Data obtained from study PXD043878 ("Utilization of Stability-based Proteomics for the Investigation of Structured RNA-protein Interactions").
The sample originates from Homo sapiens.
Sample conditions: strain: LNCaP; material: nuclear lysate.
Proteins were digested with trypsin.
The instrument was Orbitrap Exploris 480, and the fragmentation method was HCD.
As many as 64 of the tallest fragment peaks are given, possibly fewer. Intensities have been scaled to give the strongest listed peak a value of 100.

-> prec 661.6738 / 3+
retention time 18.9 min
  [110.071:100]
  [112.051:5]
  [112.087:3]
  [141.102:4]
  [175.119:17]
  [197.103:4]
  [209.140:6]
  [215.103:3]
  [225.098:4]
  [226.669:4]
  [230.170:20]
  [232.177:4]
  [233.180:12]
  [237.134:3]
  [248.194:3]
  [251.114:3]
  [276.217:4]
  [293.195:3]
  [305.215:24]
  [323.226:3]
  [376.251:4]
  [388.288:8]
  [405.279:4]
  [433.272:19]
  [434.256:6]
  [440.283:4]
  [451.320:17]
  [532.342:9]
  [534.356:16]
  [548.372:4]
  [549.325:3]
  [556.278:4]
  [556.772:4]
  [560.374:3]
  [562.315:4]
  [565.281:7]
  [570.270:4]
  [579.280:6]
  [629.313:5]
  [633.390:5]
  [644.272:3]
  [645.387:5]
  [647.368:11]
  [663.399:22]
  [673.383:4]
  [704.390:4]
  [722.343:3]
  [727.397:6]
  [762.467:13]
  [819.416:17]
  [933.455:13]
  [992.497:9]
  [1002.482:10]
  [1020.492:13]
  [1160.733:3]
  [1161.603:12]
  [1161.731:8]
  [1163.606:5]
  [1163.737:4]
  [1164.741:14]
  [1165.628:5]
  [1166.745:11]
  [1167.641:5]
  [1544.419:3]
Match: [TMTpro]-QVDGDNSHVEM[Oxidation]K[TMTpro]
Assignment confidence: secure
Modified residues: a TMTpro tag on the N-terminus, oxidation on M11 and a TMTpro tag on K12 | Calculated mass: 1982.0024 Da | Error: -1.4 ppm | Intensity explained: 59% | Backbone bonds with an ion: 10 of 11 | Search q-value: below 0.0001 | Source protein: Transferrin receptor protein 1 (TFRC, P02786) | Residues: 28-39 | Organism: Homo sapiens | Observed mass: 1982.000 Da
Interpreted peaks:
  [110.071:100] <imm(H)>
  [112.051:5] <n/a>
  [112.087:3] <n/a>
  [141.102:4] <n/a>
  [175.119:17] <n/a>
  [197.103:4] <int SH-CO>
  [209.140:6] <int HV-CO>
  [215.103:3] <int VD>
  [225.098:4] <int SH>
  [226.669:4] <n/a>
  [230.170:20] <n/a>
  [232.177:4] <n/a>
  [233.180:12] <n/a>
  [237.134:3] <int HV>
  [248.194:3] <n/a>
  [251.114:3] <n/a>
  [276.217:4] <n/a>
  [293.195:3] <n/a>
  [305.215:24] <cleaved tag>
  [323.226:3] <n/a>
  [376.251:4] <n/a>
  [388.288:8] <n/a>
  [405.279:4] <a1>
  [433.272:19] <b1>
  [434.256:6] <n/a>
  [440.283:4] <n/a>
  [451.320:17] <y1>
  [532.342:9] <b2>
  [534.356:16] <y2-CH4SO>
  [548.372:4] <n/a>
  [549.325:3] <n/a>
  [556.278:4] <n/a>
  [556.772:4] <n/a>
  [560.374:3] <n/a>
  [562.315:4] <n/a>
  [565.281:7] <n/a>
  [570.270:4] <b8-H2O++>
  [579.280:6] <b8++>
  [629.313:5] <n/a>
  [633.390:5] <n/a>
  [644.272:3] <n/a>
  [645.387:5] <n/a>
  [647.368:11] <b3>
  [663.399:22] <y3-CH4SO>
  [673.383:4] <n/a>
  [704.390:4] <b4>
  [722.343:3] <n/a>
  [727.397:6] <y3>
  [762.467:13] <y4-CH4SO>
  [819.416:17] <b5>
  [933.455:13] <b6>
  [992.497:9] <a7>
  [1002.482:10] <b7-H2O>
  [1020.492:13] <b7>
  [1160.733:3] <n/a>
  [1161.603:12] <n/a>
  [1161.731:8] <n/a>
  [1163.606:5] <n/a>
  [1163.737:4] <n/a>
  [1164.741:14] <n/a>
  [1165.628:5] <n/a>
  [1166.745:11] <n/a>
  [1167.641:5] <n/a>
  [1544.419:3] <n/a>